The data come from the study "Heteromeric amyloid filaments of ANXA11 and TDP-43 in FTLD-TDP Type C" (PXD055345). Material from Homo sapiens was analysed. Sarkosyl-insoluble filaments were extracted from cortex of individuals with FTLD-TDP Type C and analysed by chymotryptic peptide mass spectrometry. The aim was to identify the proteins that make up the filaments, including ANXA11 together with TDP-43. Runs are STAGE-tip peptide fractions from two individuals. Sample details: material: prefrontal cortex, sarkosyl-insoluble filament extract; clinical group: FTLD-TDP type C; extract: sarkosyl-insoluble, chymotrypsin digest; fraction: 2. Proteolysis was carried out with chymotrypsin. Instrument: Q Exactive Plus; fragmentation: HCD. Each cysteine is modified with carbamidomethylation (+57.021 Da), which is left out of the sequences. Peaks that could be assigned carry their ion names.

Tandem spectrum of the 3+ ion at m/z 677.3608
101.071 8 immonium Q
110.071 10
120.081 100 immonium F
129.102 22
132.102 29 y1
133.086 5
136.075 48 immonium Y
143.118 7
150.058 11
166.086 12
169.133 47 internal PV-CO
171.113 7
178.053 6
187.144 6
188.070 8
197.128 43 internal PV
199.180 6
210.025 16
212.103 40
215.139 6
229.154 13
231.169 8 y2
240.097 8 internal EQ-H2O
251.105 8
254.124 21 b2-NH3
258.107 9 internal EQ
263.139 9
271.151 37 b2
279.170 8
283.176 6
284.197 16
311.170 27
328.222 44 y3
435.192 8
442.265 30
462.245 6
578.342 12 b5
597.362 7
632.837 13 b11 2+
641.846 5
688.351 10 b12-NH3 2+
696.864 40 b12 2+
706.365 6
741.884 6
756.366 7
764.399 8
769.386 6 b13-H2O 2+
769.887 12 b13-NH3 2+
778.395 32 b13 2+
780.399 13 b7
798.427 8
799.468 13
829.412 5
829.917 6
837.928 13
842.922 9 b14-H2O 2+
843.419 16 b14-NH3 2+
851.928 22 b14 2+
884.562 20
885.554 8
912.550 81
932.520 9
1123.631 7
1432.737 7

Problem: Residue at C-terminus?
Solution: L/I = leucine or isoleucine.

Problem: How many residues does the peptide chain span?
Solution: Residue count: 17.

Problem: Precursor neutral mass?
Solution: 2029.061 Da. Working: subtract the proton mass 1.00728 from the m/z, then multiply by 3.

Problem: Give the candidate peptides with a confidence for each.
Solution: NRPPLSDKNIEQYFPVL (0.99)

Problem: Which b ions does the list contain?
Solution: b2, b5, b7, b11, b12, b13 and b14.

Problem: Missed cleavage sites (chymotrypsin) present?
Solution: Yes, 2: after L5 and Y13.

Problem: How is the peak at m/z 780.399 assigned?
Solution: m/z 780.399 is b7: the first 7 residues (NRPPLSD), charge 1+.